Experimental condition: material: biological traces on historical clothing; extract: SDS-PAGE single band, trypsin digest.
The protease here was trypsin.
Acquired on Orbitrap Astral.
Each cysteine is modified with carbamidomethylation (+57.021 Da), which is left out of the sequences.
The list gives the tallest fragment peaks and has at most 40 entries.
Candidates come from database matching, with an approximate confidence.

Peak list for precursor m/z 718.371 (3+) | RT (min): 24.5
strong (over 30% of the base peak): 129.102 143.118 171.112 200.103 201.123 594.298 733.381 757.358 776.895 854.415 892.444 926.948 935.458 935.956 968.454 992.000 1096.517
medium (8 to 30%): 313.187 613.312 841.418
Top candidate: GLLSTESGALKQNPYGFNTR (near certain)
Elemental formula: C94H149N27O31 | Calculated mass: 2152.0913 Da | Share of listed intensity explained: 79% | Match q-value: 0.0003
Ion assignments:
594.298,y5
757.358,y6
854.415,y7
968.454,y8
1096.517,y9
733.381,y13^2
776.895,y14^2
841.418,y15^2
935.458,y17^2
992.000,y18^2
171.112,b2
926.948,y17-NH3^2
143.118,a2
201.123,int LS
935.956,y17^2+i